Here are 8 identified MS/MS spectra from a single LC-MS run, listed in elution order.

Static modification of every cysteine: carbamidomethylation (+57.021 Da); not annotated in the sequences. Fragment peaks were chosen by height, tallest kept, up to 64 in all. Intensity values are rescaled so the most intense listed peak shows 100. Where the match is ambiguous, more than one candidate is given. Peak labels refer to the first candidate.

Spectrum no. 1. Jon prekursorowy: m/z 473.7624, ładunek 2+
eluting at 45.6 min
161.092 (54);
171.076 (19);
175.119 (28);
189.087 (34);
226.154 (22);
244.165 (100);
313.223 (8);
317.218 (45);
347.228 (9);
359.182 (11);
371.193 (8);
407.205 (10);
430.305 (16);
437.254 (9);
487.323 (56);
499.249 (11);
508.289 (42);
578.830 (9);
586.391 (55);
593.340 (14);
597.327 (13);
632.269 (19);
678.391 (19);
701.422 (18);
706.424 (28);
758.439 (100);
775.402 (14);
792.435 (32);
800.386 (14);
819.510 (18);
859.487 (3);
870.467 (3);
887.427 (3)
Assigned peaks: a2 (161.09), b2-H2O (171.08), b2 (189.09), y5 2+ (244.17), y3 (317.22), y4 (430.31), y5 (487.32), y6 (586.39), y7 (701.42), y8 (758.44), y9 (859.49)
Assignment: STGDVGLGLK
Match confidence: 0.99
Theoretical neutral mass: 945.5131 Da
Mass error: -3.0 ppm

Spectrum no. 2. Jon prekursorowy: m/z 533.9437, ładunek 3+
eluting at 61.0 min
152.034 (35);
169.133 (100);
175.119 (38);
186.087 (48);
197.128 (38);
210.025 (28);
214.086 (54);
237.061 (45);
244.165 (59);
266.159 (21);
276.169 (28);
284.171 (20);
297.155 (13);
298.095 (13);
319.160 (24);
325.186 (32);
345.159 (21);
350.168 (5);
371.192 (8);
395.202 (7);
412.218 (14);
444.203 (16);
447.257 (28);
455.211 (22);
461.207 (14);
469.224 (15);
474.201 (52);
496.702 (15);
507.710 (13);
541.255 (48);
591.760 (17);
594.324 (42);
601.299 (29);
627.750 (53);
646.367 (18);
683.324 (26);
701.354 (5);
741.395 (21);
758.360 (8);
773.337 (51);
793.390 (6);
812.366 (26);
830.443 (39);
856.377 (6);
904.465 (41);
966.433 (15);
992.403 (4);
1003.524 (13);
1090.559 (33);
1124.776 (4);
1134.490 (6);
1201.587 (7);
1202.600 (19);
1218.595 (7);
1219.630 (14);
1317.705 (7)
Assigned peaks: b2 (186.09), y3 (319.16), internal-QPV (325.19), internal-SVY (350.17), internal-PVQS (412.22), y4 (447.26), y5 (594.32), y10-NH3 2+ (601.30), y6 (741.40), y7 (904.47), y8 (1003.52), y9 (1090.56), y10-NH3 (1201.59), y11 (1317.71)
Assignment: GQPVQSVYFFKGDK
Match confidence: 0.99
Theoretical neutral mass: 1598.8093 Da
Mass error: -0.0 ppm

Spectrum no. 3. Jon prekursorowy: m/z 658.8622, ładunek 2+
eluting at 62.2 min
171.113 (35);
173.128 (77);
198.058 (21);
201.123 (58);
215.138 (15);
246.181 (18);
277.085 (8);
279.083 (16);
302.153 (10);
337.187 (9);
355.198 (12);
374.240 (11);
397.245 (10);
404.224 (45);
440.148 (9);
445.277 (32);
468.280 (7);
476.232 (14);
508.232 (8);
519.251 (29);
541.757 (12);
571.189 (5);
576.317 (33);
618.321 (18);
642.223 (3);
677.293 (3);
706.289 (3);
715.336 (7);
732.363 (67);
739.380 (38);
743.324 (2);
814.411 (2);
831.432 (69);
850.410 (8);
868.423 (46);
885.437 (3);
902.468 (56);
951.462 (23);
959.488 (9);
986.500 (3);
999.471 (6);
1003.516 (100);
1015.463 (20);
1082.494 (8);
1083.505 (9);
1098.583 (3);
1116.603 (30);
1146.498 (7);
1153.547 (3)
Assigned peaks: a2 (173.13), b2 (201.12), internal-IT (215.14), b4-H2O (397.25), y3 (404.22), b5-H2O (468.28), y4 (519.25), y5 (618.32), y6-NH3 (715.34), y6 (732.36), y7-NH3 (814.41), y7 (831.43), y8-NH3 (885.44), y8 (902.47), y9 (1003.52), y10-H2O (1098.58), y10 (1116.60)
Assignment: SIITAVNVDQTR
Match confidence: 0.99
Theoretical neutral mass: 1315.7096 Da
Mass error: +0.2 ppm
Another precursor seems to contribute: VAMM(+15.99)EYMAQVK/2 at m/z 658.81, with b2 (171.11), y2 (246.18), b3 (302.15), y3 (374.24), y4 (445.28), y5 (576.32), y6 (739.38), y7 (868.42), y8 (1015.46), y9 (1146.50)

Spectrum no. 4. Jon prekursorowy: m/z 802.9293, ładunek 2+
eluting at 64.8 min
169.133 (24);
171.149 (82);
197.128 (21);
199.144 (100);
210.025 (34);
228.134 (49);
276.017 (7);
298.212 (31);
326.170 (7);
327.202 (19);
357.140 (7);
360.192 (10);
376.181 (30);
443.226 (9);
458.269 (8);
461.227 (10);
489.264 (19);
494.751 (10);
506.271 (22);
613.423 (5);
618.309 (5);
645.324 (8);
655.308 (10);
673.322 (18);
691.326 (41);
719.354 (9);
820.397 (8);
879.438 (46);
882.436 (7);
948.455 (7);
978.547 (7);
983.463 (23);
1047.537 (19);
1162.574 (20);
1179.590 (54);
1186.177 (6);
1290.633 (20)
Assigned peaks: internal-PV-CO (169.13), a2 (171.15), internal-PV (197.13), b2 (199.14), internal-VQ (228.13), b3 (298.21), internal-VVQ (327.20), internal-PVY (360.19), y3 (376.18), y4 (489.26), y5 (618.31), y11-H2O 2+ (645.32), internal-PVYTTE (691.33), y6 (719.35), y7 (820.40), y8 (983.46), y10 (1179.59)
Assignment: VVVQPVYTTEIKDN
Match confidence: 0.99
Theoretical neutral mass: 1603.8457 Da
Mass error: -1.1 ppm

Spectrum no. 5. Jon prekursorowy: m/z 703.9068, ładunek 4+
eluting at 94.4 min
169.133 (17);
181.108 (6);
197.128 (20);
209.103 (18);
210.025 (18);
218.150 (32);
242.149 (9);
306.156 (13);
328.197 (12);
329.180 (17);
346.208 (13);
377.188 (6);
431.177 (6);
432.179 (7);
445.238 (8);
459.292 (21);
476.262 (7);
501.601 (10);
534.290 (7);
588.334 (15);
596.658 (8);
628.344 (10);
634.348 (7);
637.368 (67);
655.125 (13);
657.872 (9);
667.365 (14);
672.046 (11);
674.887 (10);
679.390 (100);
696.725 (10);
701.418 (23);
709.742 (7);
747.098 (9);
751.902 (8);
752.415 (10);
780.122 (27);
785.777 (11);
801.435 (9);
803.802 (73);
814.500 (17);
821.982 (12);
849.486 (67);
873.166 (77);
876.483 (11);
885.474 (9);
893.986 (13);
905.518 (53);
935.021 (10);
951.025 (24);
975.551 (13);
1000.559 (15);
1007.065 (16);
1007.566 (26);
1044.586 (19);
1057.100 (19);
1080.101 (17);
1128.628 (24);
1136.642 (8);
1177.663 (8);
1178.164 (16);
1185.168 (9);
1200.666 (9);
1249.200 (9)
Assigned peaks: a2 (169.13), b2 (197.13), y2 (218.15), y3-H2O (328.20), y3-NH3 (329.18), y3 (346.21), y4 (459.29), b5 (476.26), b15 3+ (534.29), y5 (588.33), b12-NH3 2+ (628.34), y6 (701.42), y7 (814.50), b22 2+ (1177.66), b22 2+ M+1 (1178.16)
Assignment: VPAHAVITRPETRGDVVSILLELQAK
Match confidence: 0.90
Theoretical neutral mass: 2811.5971 Da
Mass error: +0.4 ppm

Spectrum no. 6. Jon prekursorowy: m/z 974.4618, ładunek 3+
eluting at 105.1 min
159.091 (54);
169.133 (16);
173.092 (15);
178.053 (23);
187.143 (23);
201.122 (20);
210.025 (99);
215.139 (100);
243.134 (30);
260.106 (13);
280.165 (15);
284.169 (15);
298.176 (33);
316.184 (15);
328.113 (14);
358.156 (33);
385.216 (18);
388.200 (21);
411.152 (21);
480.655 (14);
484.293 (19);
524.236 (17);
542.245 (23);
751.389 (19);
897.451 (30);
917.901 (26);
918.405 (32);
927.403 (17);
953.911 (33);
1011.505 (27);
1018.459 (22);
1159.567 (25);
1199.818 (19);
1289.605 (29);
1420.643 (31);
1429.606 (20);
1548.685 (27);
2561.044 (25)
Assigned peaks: a2 (215.14), b2 (243.13), internal-GAM (260.11), y2 (284.17), internal-TTI-H2O (298.18), internal-TTI (316.18), b3 (358.16), y3 (385.22), y4 (484.29), b5-H2O (542.25), y7 (897.45), y16 2+ (917.90), y16 2+ M+1 (918.41), y8 (1011.51), y10 (1289.61), y11 (1420.64), y13 (1548.69)
Assignment: LEDTTITLTVGNDGAMMFNFHEVTHK
Match confidence: 0.90
Theoretical neutral mass: 2920.3735 Da
Mass error: -3.4 ppm

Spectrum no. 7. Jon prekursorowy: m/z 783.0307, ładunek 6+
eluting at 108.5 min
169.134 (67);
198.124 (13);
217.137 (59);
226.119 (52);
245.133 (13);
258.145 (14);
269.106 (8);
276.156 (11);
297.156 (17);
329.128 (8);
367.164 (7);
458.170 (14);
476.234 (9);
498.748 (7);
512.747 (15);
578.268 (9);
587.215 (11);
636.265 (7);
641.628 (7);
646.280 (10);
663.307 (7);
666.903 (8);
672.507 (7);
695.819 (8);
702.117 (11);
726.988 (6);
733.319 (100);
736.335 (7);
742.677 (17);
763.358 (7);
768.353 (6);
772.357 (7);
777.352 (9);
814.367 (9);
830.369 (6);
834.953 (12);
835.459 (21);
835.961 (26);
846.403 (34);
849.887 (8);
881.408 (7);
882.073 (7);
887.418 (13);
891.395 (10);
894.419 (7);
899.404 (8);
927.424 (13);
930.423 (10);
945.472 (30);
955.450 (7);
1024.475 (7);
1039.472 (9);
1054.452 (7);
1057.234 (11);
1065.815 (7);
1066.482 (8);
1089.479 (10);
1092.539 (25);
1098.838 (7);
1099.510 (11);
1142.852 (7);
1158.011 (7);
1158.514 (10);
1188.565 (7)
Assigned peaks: internal-PQ-CO (198.12), a2 (217.14), internal-PQ (226.12), b2 (245.13), y2-H2O (258.15), internal-HM (269.11), y2 (276.16), internal-PQA (297.16), internal-PCA (329.13), y6 2+ (367.16), internal-PCAE (458.17), y4 (476.23), internal-PCAEE (587.22), y5 (636.27), internal-PQASFD (646.28), y6 (733.32), y13-H2O 2+ (763.36), y13 2+ (772.36), y7 (846.40), y22 3+ (881.41), y8 (945.47), y27 3+ (1065.82), y18 2+ (1089.48), y9 (1092.54), y28 3+ (1098.84), y19 2+ (1158.01), y19 2+ M+1 (1158.51)
Assignment: IMPQASFDQLHMVSETVHDVLHACCKDEQGHFVLPCAEEK
Match confidence: 0.90
Theoretical neutral mass: 4692.1328 Da
Mass error: +1.6 ppm

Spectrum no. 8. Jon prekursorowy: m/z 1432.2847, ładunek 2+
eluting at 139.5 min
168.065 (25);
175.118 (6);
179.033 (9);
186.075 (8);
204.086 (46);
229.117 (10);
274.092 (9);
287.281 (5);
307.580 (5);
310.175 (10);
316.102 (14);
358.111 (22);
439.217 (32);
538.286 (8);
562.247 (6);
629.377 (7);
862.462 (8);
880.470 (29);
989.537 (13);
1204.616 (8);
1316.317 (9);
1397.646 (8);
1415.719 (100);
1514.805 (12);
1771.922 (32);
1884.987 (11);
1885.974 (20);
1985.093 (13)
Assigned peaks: y1 (175.12), internal-VE (229.12), b3 (310.18), b4 (439.22), b5 (538.29), b8-H2O (862.46), b8 (880.47), y8 (989.54), y10 (1204.62), y12 (1415.72), y13 (1514.81), y16 (1771.92), y17 (1884.99)
Assignment: (-17.03)-QVVEVDKVVLGSLVPNSQPETFINIR
Match confidence: 0.90
Theoretical neutral mass: 2862.5491 Da
Mass error: +2.0 ppm

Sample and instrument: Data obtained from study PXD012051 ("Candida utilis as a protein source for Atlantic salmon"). Sample species: Salmo salar. Recorded for this sample: material: blood plasma. The peptides come from proteins digested with trypsin. Instrument | Q Exactive.